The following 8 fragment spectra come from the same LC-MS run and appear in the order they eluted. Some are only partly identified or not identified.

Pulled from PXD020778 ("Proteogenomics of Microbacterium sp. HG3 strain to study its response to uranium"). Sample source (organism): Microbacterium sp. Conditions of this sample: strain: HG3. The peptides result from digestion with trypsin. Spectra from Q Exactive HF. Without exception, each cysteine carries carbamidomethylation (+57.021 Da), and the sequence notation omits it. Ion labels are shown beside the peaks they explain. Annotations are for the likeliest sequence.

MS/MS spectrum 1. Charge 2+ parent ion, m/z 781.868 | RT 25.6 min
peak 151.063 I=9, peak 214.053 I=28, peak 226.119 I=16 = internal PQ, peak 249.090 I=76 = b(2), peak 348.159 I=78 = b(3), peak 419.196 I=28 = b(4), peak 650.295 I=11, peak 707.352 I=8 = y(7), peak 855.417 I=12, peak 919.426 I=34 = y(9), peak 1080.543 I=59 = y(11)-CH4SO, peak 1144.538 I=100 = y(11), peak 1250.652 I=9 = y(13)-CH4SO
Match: TM(+15.99)VAPQPDGLGM(+15.99)SAR
Assignment confidence: 90%
PTMs: oxidation on M2 and oxidation on M12
Elemental formula: C63H107N19O23S2
Precursor neutral mass: 1561.721 Da
Order not fixed by the main ion series: T1-M2, P5-Q6, P7-D8, G9-R15

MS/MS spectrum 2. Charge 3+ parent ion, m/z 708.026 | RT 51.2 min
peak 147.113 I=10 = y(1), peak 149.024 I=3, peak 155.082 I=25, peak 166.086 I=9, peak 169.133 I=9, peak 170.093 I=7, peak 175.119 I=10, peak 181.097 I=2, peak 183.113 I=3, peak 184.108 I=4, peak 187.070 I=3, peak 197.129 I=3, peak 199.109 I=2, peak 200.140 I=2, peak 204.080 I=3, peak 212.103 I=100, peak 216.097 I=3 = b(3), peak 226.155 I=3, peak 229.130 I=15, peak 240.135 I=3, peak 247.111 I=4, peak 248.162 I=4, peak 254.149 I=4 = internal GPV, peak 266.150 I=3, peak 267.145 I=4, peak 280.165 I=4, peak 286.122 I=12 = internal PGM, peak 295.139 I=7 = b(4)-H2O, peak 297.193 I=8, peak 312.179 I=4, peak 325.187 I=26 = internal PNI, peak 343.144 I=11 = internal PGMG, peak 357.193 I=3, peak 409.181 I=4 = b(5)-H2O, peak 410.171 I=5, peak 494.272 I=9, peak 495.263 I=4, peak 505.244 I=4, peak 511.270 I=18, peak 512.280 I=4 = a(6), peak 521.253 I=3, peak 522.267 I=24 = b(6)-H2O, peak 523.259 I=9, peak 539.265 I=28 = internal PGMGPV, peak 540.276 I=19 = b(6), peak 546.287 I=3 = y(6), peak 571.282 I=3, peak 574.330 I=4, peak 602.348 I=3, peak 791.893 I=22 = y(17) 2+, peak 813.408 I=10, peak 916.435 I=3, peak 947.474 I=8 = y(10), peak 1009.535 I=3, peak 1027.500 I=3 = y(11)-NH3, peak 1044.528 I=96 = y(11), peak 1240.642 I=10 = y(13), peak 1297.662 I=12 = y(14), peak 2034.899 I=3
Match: GGTPNIPGMGPVPGMGRPGASSK
Assignment confidence: 90%
PTMs: none
Elemental formula: C89H148N28O28S2
Precursor neutral mass: 2121.056 Da
Order not fixed by the main ion series: G1-T3, P4-I6, P7-M9, P11-V12, G14-R17, P18-S22

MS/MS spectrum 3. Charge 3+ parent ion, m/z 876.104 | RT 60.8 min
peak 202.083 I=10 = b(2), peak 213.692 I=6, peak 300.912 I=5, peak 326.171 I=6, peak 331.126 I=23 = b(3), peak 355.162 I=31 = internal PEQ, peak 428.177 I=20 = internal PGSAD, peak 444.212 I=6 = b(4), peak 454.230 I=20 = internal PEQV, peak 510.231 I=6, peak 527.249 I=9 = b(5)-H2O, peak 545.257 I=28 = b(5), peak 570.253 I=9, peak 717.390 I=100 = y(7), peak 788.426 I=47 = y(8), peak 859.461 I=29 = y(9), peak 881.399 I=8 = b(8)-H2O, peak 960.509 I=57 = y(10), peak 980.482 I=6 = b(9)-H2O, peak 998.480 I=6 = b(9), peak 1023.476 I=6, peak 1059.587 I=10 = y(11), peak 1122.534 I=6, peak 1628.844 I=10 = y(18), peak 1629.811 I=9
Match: SNELTPEQVPGSADAAVTAAPSTGSIR
Assignment confidence: 90%
PTMs: none
Elemental formula: C109H180N32O43
Precursor neutral mass: 2625.290 Da
Order not fixed by the main ion series: S1-N2, P6-V9, P10-A16, P21-R27

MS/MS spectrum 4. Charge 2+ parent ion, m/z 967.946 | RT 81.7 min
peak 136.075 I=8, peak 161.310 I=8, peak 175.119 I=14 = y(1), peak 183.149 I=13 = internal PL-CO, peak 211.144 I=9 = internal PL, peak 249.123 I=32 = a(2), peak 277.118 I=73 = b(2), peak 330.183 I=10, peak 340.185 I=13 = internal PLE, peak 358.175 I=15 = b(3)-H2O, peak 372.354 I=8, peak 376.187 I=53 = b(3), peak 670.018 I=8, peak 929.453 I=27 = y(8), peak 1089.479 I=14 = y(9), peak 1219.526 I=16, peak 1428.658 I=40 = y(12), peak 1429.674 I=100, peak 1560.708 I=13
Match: EFVMPLECPECGTPLR
Assignment confidence: 90%
PTMs: only the fixed ones
Elemental formula: C83H131N21O26S3
Precursor neutral mass: 1933.877 Da
Order not fixed by the main ion series: E1-F2, P5-E7, P9-L15

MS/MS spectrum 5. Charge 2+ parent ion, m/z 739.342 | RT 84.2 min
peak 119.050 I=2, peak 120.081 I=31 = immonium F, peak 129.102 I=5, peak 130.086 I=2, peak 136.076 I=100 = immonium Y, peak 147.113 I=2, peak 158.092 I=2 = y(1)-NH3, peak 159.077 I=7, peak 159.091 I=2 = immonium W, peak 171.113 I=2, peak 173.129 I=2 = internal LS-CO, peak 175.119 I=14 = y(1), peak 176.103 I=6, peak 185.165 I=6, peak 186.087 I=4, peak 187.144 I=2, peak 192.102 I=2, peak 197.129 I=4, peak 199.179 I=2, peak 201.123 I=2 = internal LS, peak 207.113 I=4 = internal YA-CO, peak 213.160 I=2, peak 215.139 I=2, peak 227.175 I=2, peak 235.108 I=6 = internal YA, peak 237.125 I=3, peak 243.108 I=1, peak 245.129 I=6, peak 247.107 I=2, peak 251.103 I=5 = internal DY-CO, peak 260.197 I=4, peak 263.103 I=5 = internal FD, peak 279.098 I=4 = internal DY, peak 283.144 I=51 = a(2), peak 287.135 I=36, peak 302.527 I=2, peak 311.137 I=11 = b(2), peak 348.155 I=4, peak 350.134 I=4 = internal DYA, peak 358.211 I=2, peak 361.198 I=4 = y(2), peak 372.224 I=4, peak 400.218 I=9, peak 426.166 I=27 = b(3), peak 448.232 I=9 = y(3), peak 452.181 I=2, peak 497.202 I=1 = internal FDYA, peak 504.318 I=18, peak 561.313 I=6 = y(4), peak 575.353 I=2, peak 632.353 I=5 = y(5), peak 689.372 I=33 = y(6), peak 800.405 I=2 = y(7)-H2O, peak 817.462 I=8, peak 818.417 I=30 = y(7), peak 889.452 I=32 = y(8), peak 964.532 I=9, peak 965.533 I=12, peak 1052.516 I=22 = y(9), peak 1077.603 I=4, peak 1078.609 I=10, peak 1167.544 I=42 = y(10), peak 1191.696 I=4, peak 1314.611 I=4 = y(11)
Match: YFDYAEGALSWR
Assignment confidence: 99%
PTMs: none
Elemental formula: C70H92N16O20
Precursor neutral mass: 1476.669 Da
Order not fixed by the main ion series: none
Likely interfering peptide: TGQIIFGNAAPFLK, 2+, precursor 738.91. Ions: y(1) 147.11, b(2) 159.08, y(2) 260.20, b(3) 287.14, b(4) 400.22, y(4) 504.32, y(5) 575.35, y(8) 817.46, y(10) 1077.60

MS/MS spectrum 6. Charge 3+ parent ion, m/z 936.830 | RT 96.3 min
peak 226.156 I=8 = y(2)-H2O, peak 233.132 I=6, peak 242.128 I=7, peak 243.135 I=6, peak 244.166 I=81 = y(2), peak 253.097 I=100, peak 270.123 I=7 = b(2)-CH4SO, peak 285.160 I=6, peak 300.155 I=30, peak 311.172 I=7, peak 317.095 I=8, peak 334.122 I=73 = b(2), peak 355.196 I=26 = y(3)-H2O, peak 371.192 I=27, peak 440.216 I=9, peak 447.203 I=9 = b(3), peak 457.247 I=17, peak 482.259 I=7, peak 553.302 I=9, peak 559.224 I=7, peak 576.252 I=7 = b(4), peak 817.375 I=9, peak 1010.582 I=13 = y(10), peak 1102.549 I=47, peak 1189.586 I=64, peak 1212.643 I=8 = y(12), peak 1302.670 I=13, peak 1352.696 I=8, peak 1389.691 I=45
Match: WM(+15.99)IEVQGVPADRVVMAPLGGLTVEPK
Assignment confidence: 60%
Precursor neutral mass: 2807.468 Da

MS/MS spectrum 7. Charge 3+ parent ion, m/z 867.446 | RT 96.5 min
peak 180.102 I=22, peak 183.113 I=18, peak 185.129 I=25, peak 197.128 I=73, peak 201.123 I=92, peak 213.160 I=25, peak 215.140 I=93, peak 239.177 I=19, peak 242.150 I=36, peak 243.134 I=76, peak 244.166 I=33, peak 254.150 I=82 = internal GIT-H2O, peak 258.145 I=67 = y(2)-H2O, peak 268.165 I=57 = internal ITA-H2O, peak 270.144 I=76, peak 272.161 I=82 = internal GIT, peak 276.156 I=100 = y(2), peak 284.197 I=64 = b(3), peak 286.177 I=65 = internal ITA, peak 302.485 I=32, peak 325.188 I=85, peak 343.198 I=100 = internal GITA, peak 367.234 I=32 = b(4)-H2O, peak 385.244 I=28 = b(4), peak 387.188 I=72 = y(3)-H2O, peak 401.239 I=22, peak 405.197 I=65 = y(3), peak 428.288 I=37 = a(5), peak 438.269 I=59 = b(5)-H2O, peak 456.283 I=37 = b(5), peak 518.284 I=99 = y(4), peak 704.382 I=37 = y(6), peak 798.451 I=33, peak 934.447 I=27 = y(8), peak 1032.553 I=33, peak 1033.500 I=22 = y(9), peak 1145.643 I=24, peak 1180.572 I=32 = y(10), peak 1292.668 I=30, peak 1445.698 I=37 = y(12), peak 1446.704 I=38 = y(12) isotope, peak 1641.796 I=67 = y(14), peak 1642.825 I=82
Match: LGITALELM(+15.99)PVHQFVDDSVLEEK with an M+1 precursor
Assignment confidence: 90%
PTMs: oxidation on M9
Elemental formula: C116H187N27O38S
Precursor neutral mass: 2599.316 Da (M+1 peak)
Order not fixed by the main ion series: L1-I3, L6-M9, P10-V11, H12-Q13, S18-V19, E22-K23

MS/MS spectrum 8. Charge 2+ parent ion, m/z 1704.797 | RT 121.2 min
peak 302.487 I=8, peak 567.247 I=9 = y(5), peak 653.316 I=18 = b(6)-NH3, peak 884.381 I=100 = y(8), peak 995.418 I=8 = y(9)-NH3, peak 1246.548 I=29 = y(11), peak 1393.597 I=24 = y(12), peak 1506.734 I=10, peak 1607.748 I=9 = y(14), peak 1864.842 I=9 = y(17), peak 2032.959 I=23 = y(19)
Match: QIAWNGLGYEEDPAGSLTLFSFQPGYSDSMK
Assignment confidence: 60%
Precursor neutral mass: 3407.579 Da